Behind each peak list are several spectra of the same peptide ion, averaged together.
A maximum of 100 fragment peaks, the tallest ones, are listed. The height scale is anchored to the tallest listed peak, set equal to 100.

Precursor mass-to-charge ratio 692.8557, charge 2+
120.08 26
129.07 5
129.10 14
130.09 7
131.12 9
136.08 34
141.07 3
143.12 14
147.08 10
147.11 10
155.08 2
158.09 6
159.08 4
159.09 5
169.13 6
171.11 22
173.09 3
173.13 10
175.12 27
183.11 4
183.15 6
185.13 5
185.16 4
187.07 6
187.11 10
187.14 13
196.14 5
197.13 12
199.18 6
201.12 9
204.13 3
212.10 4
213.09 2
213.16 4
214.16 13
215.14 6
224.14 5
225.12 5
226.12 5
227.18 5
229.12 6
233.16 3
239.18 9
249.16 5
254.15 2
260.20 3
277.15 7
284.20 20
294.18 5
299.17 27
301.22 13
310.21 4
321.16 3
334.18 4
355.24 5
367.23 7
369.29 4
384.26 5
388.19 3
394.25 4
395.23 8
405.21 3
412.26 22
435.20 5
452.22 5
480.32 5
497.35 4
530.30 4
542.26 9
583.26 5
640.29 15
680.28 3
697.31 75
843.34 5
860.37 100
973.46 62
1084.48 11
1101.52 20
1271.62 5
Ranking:
1. LGLQLYGGMNYR | very strong
Mods: none
Backbone bonds with an ion: 10 of 11
Fragment annotation:
136.08 → Imm-Y
143.12 → a_2
158.09 → y_1-NH3
171.11 → b_2
175.12 → y_1
249.16 → int. LY-CO
277.15 → int. LY
284.20 → b_3
299.17 → int. GLQ
321.16 → y_2-NH3
334.18 → int. LYG
355.24 → int. LQL
384.26 → a_4
394.25 → b_4-H2O
395.23 → b_4-NH3
405.21 → int. QLY
412.26 → b_4
435.20 → y_3-NH3
452.22 → y_3
583.26 → y_4
640.29 → y_5
680.28 → y_6-NH3
697.31 → y_6
843.34 → y_7-NH3
860.37 → y_7
973.46 → y_8
1084.48 → y_9-NH3
1101.52 → y_9
1271.62 → y_11

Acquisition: Organism: Escherichia coli. These are HCD spectra.